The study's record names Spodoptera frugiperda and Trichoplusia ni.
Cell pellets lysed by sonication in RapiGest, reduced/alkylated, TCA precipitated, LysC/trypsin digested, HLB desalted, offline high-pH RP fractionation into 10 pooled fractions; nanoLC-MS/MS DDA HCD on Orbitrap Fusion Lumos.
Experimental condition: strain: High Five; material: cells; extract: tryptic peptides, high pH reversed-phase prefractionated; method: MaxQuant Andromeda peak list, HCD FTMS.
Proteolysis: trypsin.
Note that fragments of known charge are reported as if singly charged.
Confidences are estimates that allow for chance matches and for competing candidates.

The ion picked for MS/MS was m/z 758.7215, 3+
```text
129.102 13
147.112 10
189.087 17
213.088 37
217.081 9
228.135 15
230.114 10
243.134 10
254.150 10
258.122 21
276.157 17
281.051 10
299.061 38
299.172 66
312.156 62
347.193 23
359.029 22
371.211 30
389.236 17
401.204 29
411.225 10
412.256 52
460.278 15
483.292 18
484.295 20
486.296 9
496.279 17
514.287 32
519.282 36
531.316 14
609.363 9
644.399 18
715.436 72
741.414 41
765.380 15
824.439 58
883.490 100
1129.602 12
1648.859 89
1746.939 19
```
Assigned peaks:
129.102 → y1-H2O
147.112 → y1
189.087 → a2
217.081 → b2
312.156 → internal PDV
411.225 → internal PDVV
519.282 → y5
824.439 → y16^2
883.490 → y9
1746.939 → y17
Best hit: SEPDVVPTTSSYKPPAVPSTSK, probability 90%
Error: -0.0 ppm
Explained intensity: 30%
Protein: RING-type E3 ubiquitin transferase (LOC113504865, A0A7E5WR85)
Protein's organism: Trichoplusia ni
Residues the ladder does not order: S1-E2, P3-V5, P7-K13, P14-V17, P18-S21